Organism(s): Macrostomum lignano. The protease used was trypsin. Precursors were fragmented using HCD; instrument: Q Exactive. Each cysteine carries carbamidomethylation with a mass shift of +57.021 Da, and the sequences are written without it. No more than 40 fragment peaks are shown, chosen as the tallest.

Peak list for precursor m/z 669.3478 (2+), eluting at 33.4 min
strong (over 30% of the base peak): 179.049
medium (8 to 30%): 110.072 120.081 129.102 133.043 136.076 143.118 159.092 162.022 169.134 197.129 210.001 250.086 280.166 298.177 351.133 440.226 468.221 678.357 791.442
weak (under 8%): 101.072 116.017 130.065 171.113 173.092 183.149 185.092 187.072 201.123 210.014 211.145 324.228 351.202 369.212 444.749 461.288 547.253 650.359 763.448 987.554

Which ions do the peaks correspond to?
179.049 y1 +C; 250.086 y2 +A; 351.133 y3 +T; 547.253 y5 +PV; 468.221 b4; 678.357 b6 +PL; 791.442 b7 +I; 444.749 b8^2 +P; 987.554 b9 +V; 185.092 b2-18; 440.226 a4; 650.359 a6; 763.448 a7; 169.134 internal PV-28; 173.092 internal TA; 183.149 internal PL-28; 197.129 internal PV; 201.123 internal VT; 211.145 internal PL; 280.166 internal PVT-18; 298.177 internal PVT; 324.228 internal PLI; 369.212 internal PVTA; 461.288 internal HPLI; 101.072 Imm-Q; 110.072 Imm-H; 133.043 Imm-C(cam)

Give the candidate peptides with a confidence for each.
#1 TTQHPLIPVTAC	near certain, 99%

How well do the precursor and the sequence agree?
The mass error is +0.1 ppm, as the calculated m/z is 669.3477.